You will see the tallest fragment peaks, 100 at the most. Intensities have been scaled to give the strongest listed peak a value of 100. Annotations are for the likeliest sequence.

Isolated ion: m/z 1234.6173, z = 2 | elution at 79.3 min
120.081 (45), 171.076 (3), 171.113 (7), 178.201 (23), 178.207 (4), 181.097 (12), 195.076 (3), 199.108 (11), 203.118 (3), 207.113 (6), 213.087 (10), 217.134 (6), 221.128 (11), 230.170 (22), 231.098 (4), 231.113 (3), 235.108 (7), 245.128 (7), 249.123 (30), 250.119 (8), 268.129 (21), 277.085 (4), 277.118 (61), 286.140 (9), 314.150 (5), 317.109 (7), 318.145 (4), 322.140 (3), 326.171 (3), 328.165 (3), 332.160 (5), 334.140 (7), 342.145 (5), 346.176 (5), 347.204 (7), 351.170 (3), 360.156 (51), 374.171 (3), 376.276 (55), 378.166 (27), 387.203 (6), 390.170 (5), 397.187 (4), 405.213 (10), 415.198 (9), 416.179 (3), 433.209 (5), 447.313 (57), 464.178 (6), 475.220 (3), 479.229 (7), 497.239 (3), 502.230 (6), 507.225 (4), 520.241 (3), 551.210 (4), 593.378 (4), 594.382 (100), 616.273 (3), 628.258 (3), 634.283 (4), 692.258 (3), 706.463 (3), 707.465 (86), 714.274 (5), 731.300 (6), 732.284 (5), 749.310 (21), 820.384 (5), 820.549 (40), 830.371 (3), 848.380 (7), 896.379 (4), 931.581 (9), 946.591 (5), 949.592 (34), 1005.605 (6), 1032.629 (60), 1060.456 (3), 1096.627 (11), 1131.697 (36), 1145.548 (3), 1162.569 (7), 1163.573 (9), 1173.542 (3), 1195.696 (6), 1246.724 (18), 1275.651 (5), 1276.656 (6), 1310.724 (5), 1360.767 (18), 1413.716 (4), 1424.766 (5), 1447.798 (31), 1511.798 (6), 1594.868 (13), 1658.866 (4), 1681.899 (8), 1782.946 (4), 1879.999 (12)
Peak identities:
* 376.276 = y1
* 447.313 = y2
* 594.382 = y3
* 707.465 = y4
* 820.549 = y5
* 949.592 = y6
* 1096.627 = y7
* 1195.696 = y8
* 1310.724 = y9
* 1424.766 = y10
* 1511.798 = y11
* 1658.866 = y12
* 277.118 = b2
* 378.166 = b3
* 931.581 = y6-H2O
* 1032.629 = y7-CH4SO
* 1131.697 = y8-CH4SO
* 1246.724 = y9-CH4SO
* 1360.767 = y10-CH4SO
* 1447.798 = y11-CH4SO
* 1594.868 = y12-CH4SO
* 1681.899 = y13-CH4SO
* 1782.946 = y14-CH4SO
* 1879.999 = y15-CH4SO
* 360.156 = b3-H2O
* 507.225 = b4-H2O
* 249.123 = a2
* 171.113 = internal-PT-CO
* 181.097 = internal-PT-H2O
* 199.108 = internal-PT
* 207.113 = internal-SF-CO
* 213.087 = internal-ET-H2O
* 217.134 = internal-FP-CO
* 231.098 = internal-ET
* 235.108 = internal-SF
* 245.128 = internal-FP
* 268.129 = internal-PTS-H2O
* 277.085 = internal-M[Oxidation]E
* 286.140 = internal-PTS
* 317.109 = internal-SND
* 322.140 = internal-SFS
* 328.165 = internal-TFP-H2O
* 346.176 = internal-TFP
* 390.170 = internal-M[Oxidation]EI
* 416.179 = internal-SNDV
* 433.209 = internal-FPTS
* 464.178 = internal-FSND
* 475.220 = internal-ETFP
* 520.241 = internal-PTSFS
* 634.283 = internal-PTSFSN
* 120.081 = immonium F
* 230.170 = intact tag
Ranked matches:
1. FETFPTSFSNDVM[Oxidation]EIIFAK[TMT6plex]: 99%
PTMs: oxidation on M13 and a TMT 6/10/11-plex tag on K19 | Chemical formula: C112[13C]4H171N22[15N]O34S | Calculated mass: 2467.2184 Da | Matched intensity: 79% | Cleavages seen: 14 of 18 | Species: Mus musculus

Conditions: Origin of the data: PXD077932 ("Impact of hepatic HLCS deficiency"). Organism of origin: Mus musculus. Protein cleavage by trypsin. Tandem mass spectra were obtained on Orbitrap Fusion Lumos by means of HCD fragmentation.